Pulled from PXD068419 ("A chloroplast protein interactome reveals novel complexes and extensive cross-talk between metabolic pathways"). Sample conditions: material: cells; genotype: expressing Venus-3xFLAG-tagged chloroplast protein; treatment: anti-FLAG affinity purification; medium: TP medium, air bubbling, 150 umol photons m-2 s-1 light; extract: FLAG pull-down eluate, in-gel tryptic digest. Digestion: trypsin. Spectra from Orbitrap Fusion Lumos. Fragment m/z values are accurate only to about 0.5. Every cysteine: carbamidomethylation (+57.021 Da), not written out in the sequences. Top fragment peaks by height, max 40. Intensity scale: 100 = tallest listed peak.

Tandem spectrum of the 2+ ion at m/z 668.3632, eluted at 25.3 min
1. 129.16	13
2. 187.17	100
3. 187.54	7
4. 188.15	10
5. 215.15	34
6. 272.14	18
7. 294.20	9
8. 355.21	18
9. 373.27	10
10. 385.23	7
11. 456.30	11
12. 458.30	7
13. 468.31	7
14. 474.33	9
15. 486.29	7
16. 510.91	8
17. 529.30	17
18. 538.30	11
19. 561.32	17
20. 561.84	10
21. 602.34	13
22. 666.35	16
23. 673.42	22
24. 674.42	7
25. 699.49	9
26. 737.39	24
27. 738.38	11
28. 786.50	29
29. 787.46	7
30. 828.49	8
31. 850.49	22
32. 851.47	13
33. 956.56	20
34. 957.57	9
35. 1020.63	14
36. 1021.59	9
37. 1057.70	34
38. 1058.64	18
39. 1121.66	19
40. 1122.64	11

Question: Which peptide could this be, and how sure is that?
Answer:
* TLTGLLAKDEM(ox)K: very high

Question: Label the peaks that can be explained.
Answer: y1-H2O (129.16); a2 (187.17); b2 (215.15); y2 (294.20); b4-H2O (355.21); b4 (373.27); a5 (458.30); b5-H2O (468.31); b5 (486.29); y9++ (510.91); y4 (538.30); y10++ (561.32); y5 (666.35); y6 (737.39); y6 isotope (738.38); y7 (850.49); y7 isotope (851.47); y9 (1020.63); y9 isotope (1021.59); y10 (1121.66); y10 isotope (1122.64)